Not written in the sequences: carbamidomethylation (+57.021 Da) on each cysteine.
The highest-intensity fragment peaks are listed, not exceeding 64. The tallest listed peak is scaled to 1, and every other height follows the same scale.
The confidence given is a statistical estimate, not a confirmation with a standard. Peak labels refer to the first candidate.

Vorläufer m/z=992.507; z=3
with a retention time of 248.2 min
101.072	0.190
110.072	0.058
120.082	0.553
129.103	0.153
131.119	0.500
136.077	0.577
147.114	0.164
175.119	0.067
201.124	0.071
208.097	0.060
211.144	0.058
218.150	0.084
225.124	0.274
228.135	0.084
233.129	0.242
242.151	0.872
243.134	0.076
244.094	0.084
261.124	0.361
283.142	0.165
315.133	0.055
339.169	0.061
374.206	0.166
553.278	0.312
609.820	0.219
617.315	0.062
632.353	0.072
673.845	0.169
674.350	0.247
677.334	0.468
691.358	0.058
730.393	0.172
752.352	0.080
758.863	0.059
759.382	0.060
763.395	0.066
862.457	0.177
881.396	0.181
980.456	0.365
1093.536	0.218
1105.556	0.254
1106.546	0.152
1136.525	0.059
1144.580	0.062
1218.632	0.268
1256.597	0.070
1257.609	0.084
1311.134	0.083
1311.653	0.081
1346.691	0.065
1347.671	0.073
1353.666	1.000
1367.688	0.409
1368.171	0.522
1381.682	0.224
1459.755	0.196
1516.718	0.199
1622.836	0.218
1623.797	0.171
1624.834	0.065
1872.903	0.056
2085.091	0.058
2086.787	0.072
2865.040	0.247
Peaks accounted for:
147.11	y1
218.15	y2
752.35	y6
881.40	y7
980.46	y8
1093.54	y9
1256.60	y10
1353.67	y11
677.33	y11(2+)
1516.72	y12
758.86	y12(2+)
1872.90	y15
1367.69	y23(2+)
242.15	b2
1346.69	b12
673.85	b12(2+)
1459.76	b13
730.39	b13(2+)
1622.84	b14
129.10	y1-H2O
201.12	y2-NH3
225.12	b2-NH3
228.14	internal QV
233.13	internal YP-CO
243.13	internal EL
244.09	internal NE
261.12	internal YP
283.14	internal QPG
374.21	internal LYP
632.35	internal PGQVLH
101.07	imm(Q)
110.07	imm(H)
120.08	imm(F)
136.08	imm(Y)
674.35	b12(2+) M+1
1257.61	y10 M+1
Best hit: LQPGQVLHMVNELYPYIVEFEEEAK
Match probability: 0.99
Lower-ranked matches: none
Chemical formula: C137H207N31O41S | Share of listed intensity explained: 67% | Protein: Aprataxin (APTX, Q7Z2E3) | Residues whose order the peaks leave open: L1-Q2, P3-V10, N11-E12, F20-E23

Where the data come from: Sample source (organism): Homo sapiens. Experimental condition: material: cell line; clinical group: cervical cancer; strain: ME180. The digestion used trypsin. Fragmented using HCD.